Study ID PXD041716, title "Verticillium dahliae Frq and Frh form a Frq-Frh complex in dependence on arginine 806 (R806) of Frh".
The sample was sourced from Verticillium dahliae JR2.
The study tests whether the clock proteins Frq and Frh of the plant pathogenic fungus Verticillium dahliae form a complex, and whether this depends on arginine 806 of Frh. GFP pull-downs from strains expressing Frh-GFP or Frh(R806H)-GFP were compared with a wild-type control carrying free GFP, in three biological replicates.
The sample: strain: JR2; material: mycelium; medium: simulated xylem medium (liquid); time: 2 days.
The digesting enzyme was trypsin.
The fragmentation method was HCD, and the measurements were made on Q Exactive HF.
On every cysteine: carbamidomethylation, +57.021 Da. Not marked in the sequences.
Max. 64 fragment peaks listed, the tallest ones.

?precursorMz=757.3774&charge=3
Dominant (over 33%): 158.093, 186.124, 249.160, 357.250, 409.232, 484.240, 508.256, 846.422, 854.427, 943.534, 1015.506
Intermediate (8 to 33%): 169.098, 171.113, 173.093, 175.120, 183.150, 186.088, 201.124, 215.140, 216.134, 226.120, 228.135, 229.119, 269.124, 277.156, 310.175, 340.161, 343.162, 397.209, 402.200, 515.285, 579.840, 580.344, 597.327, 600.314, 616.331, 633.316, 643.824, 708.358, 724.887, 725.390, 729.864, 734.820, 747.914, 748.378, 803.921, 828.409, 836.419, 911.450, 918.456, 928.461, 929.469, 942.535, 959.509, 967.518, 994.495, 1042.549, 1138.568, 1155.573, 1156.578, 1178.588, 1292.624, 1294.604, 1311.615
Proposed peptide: no confident match